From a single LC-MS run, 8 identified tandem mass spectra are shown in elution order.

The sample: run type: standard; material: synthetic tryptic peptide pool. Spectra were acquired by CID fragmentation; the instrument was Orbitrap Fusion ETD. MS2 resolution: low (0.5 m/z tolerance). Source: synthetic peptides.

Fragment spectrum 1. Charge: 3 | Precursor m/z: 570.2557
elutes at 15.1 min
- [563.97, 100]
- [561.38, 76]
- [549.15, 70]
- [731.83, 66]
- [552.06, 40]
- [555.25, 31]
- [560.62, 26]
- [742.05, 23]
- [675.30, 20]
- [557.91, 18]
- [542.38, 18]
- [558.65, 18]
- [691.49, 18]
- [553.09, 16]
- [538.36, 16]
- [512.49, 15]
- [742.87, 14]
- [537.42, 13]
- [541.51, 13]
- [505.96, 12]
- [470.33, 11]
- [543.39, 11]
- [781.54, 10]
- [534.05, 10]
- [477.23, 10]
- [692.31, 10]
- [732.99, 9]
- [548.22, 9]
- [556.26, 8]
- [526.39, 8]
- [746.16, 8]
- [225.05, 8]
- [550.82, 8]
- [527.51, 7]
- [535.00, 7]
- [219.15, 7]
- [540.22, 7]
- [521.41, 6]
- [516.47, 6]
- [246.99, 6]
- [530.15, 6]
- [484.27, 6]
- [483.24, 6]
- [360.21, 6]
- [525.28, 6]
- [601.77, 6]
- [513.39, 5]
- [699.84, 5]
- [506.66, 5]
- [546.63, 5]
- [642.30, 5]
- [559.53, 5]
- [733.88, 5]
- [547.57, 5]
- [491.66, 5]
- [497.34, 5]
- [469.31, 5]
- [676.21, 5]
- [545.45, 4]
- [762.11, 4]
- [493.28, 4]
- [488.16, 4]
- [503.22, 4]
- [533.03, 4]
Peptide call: M[Oxidation]VIM[Oxidation]ESGESAASHEAK - very high, 99%
Formula: C68H113N19O28S2
Share of listed intensity explained: 16%
Precursor neutral mass: 1707.745 Da
Peaks accounted for: y14^2 = 731.83 | y13^2 = 675.30 | y11^2 = 537.42 | y15^2 = 781.54 | a2 = 219.15 | b2 = 246.99 | y4 = 484.27 | b3 = 360.21 | y12^2 = 601.77 | y6 = 642.30

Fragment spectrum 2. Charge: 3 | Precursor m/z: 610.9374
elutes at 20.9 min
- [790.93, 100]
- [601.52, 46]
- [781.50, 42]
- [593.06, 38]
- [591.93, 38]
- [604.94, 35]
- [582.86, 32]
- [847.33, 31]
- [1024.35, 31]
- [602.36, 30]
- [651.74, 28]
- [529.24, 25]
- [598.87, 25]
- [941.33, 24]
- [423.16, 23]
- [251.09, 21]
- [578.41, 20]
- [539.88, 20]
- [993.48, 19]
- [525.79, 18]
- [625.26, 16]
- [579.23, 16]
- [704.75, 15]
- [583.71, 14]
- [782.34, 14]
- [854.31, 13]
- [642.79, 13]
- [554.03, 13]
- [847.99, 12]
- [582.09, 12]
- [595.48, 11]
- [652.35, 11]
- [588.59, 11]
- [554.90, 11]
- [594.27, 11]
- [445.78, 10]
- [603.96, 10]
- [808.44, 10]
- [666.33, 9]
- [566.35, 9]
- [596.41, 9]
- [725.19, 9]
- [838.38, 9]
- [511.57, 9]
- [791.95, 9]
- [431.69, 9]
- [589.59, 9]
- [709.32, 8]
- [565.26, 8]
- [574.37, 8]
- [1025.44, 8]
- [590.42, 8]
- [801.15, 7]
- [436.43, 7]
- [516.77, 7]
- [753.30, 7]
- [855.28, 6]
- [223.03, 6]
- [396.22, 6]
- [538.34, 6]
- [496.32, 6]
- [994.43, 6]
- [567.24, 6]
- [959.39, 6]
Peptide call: HLYDHSHC[Carbamidomethyl]GVSDFTR - very high, 99%
Formula: C78H111N25O25S
Share of listed intensity explained: 43%
Precursor neutral mass: 1829.790 Da
Peaks accounted for: y13^2 = 790.93 | parent-18^3 = 604.94 | y14^2 = 847.33 | y11^2 = 651.74 | b4 = 529.24 | y8 = 941.33 | y3 = 423.16 | b2 = 251.09 | y9^2 = 539.88 | b8^2 = 525.79 | y5 = 625.26 | b12^2 = 704.75 | y11-18^2 = 642.79 | b7^2 = 445.78 | b10^2 = 603.96 | b5 = 666.33 | y14-18^2 = 838.38 | y12^2 = 709.32 | y10-18^2 = 574.37 | b8-18^2 = 516.77 | b6 = 753.30 | a2 = 223.03 | b3-18 = 396.22 | y4 = 538.34

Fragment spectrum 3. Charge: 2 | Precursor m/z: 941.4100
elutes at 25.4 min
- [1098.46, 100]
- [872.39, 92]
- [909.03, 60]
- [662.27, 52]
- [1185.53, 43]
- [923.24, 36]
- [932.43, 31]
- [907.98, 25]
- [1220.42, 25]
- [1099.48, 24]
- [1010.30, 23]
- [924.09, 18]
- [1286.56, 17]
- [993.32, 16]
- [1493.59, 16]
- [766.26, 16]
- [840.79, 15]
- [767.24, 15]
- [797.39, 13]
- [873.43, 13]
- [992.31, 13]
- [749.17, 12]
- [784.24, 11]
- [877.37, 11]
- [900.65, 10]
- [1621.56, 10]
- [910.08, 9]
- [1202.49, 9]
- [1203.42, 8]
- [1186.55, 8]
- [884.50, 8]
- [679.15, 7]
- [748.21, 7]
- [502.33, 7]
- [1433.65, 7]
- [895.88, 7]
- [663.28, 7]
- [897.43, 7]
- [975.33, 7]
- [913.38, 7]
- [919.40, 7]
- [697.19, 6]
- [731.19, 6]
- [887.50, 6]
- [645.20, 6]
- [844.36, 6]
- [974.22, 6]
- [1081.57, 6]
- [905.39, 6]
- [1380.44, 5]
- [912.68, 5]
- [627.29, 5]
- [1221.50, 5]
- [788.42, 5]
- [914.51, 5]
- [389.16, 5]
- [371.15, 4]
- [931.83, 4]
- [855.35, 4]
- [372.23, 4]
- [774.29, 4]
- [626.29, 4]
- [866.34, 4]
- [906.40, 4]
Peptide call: NSSC[Carbamidomethyl]M[Oxidation]TSPEPIC[Carbamidomethyl]IQNK - very high, 99%
Formula: C74H124N22O29S3
Share of listed intensity explained: 66%
Precursor neutral mass: 1880.805 Da
Peaks accounted for: y9 = 1098.46 | y7 = 872.39 | y5 = 662.27 | y10 = 1185.53 | parent-18^2 = 932.43 | b11 = 1220.42 | y9 isotope = 1099.48 | b9 = 1010.30 | y11 = 1286.56 | b9-17 = 993.32 | b13 = 1493.59 | b7-18 = 766.26 | y14^2 = 840.79 | y13^2 = 797.39 | y7 isotope = 873.43 | b9-18 = 992.31 | b7 = 784.24 | b14 = 1621.56 | b11-18 = 1202.49 | y10 isotope = 1186.55 | y15^2 = 884.50 | b6-18 = 679.15 | y4 = 502.33 | y12 = 1433.65 | y5 isotope = 663.28 | b6 = 697.19 | y5-17 = 645.20 | y9-17 = 1081.57 | b12 = 1380.44 | b11 isotope = 1221.50 | y3 = 389.16 | y3-18 = 371.15 | y7-17 = 855.35

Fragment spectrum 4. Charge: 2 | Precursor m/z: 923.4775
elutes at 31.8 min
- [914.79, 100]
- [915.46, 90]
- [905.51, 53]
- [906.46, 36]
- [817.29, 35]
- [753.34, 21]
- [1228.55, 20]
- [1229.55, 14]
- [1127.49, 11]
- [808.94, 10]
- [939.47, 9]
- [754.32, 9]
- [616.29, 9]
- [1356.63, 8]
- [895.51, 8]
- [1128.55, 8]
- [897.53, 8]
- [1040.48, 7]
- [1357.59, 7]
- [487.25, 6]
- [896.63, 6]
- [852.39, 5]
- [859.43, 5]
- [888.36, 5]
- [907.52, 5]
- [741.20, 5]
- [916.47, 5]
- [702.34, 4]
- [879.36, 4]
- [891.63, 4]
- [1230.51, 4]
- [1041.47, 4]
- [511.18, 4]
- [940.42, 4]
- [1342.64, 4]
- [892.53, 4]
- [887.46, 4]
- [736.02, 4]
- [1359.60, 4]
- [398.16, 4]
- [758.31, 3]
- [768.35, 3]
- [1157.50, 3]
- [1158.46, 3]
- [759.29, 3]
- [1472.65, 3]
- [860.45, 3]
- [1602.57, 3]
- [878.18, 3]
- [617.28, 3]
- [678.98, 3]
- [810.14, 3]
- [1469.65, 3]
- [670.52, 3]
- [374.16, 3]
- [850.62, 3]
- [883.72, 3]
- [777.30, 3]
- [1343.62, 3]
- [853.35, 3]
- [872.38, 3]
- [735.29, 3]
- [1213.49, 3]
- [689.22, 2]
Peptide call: QTFLQTSTSVHELAQR - very high, 99%
Formula: C79H128N24O27
Share of listed intensity explained: 62%
Precursor neutral mass: 1844.940 Da
Peaks accounted for: parent-18^2 = 914.79 | parent-17^2 = 915.46 | y6 = 753.34 | y11 = 1228.55 | y11 isotope = 1229.55 | y10 = 1127.49 | y14^2 = 808.94 | y8 = 939.47 | y6 isotope = 754.32 | y5 = 616.29 | y12 = 1356.63 | y10 isotope = 1128.55 | y9 = 1040.48 | y12 isotope = 1357.59 | y4 = 487.25 | y7 = 852.39 | y15^2 = 859.43 | b6-17 = 702.34 | a8 = 879.36 | b11 = 1230.51 | y9 isotope = 1041.47 | y8 isotope = 940.42 | b12-17 = 1342.64 | b12 = 1359.60 | b13 = 1472.65 | y5 isotope = 617.28 | y12^2 = 678.98 | y13 = 1469.65 | y3 = 374.16 | b12-17 isotope = 1343.62 | y7 isotope = 853.35 | b11-17 = 1213.49

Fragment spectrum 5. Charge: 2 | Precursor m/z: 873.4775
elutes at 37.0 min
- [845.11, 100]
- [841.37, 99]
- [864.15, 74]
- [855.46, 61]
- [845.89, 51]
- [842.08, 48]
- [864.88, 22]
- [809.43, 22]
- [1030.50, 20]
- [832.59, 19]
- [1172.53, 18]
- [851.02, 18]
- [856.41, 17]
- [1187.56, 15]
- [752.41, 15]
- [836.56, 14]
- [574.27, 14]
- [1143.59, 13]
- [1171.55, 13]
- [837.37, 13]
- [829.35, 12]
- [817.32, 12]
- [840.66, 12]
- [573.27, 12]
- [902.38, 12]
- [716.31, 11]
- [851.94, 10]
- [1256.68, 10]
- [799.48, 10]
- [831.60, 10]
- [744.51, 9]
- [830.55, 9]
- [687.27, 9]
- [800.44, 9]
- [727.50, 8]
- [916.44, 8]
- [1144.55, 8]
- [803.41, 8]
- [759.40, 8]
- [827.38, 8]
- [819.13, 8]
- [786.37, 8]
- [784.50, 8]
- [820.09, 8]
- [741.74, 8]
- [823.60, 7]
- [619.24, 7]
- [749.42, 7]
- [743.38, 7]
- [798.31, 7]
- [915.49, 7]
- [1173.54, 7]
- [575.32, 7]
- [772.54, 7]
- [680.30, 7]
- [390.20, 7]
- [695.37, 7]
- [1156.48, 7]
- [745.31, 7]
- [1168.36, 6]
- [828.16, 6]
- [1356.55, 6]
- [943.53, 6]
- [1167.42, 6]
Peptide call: M[Oxidation]TLQLIKVQEGVGEGK - very high, 99%
Formula: C75H132N20O25S
Share of listed intensity explained: 20%
Precursor neutral mass: 1744.940 Da
Peaks accounted for: parent-18^2 = 864.15 | y10 = 1030.50 | y11 = 1143.59 | y9 = 902.38 | b6 = 716.31 | y12 = 1256.68 | y11 isotope = 1144.55 | y8 = 803.41 | b7-17 = 827.38 | y8-17 = 786.37 | y14^2 = 749.42 | a8 = 915.49 | y4 = 390.20 | b12 = 1356.55 | b8 = 943.53

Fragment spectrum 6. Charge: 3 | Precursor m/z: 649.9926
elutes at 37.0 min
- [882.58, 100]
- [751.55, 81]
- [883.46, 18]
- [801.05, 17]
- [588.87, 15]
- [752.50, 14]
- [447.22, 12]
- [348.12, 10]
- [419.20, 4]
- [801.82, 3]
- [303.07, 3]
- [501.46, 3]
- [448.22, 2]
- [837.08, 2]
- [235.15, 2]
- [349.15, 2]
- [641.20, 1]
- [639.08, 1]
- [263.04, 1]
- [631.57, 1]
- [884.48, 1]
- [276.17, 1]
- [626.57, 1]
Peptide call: AIYVPQNVYC[Carbamidomethyl]IHVDEK - high, 90%
Formula: C88H134N22O26S
Share of listed intensity explained: 83%
Precursor neutral mass: 1946.956 Da
Peaks accounted for: y14^2 = 882.58 | y12^2 = 751.55 | y13^2 = 801.05 | y14^3 = 588.87 | b4 = 447.22 | b3 = 348.12 | a4 = 419.20 | y12^3 = 501.46 | b4 isotope = 448.22 | b14^2 = 837.08

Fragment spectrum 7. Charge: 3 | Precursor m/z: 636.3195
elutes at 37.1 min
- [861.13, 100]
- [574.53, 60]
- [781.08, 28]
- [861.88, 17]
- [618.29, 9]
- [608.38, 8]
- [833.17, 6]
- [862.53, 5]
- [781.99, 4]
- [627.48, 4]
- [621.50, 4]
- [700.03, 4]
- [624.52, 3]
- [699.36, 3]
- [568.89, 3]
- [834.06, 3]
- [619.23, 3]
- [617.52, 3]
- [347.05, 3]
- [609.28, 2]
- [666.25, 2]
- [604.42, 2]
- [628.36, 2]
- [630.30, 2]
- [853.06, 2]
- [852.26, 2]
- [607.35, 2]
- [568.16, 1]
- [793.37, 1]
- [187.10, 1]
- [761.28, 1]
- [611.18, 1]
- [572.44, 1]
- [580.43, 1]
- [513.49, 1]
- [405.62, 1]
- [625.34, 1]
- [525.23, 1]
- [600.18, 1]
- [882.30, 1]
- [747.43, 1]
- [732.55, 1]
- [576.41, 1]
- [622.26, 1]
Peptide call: SVC[Carbamidomethyl]YRPPGNETLLSWK - high, 90%
Formula: C85H131N23O25S
Share of listed intensity explained: 65%
Precursor neutral mass: 1905.937 Da
Peaks accounted for: y14^2 = 861.13 | y14^3 = 574.53 | y13^2 = 781.08 | y11^2 = 621.50 | y12^2 = 699.36 | b3 = 347.05

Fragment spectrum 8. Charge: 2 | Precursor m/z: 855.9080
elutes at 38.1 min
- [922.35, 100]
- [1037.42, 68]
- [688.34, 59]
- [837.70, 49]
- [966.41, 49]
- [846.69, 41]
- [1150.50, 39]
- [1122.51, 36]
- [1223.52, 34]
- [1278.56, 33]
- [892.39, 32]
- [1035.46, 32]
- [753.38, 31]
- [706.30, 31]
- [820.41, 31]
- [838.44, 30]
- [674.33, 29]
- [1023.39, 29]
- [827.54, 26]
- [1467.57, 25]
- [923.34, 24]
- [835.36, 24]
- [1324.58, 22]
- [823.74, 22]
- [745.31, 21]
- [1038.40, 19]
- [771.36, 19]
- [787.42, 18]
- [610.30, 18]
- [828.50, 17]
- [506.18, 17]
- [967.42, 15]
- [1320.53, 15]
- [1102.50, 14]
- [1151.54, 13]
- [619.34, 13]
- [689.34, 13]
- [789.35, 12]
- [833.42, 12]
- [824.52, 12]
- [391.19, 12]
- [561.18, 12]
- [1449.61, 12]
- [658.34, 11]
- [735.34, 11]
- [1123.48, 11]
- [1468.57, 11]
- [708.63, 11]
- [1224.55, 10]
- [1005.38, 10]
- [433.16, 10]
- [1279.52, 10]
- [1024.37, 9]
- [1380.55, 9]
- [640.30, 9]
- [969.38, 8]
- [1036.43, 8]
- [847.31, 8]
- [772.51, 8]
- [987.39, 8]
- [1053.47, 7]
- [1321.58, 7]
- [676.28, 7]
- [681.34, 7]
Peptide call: ADSLTTSISESLDM[Oxidation]PK - very high, 99%
Formula: C70H119N17O30S
Share of listed intensity explained: 44%
Precursor neutral mass: 1709.801 Da
Peaks accounted for: y8 = 922.35 | parent-18^2 = 846.69 | y10 = 1122.51 | y11 = 1223.52 | y9 = 1035.46 | y6 = 706.30 | y15^2 = 820.41 | b14 = 1467.57 | y8 isotope = 923.34 | y7 = 835.36 | y12 = 1324.58 | b8-18 = 771.36 | y4 = 506.18 | b13 = 1320.53 | y5 = 619.34 | b8 = 789.35 | y3 = 391.19 | a6 = 561.18 | b14-18 = 1449.61 | b7-18 = 658.34 | y10 isotope = 1123.48 | b14 isotope = 1468.57 | y11 isotope = 1224.55 | b10 = 1005.38 | y9 isotope = 1036.43 | b8-18 isotope = 772.51 | b10-18 = 987.39 | b13 isotope = 1321.58 | b7 = 676.28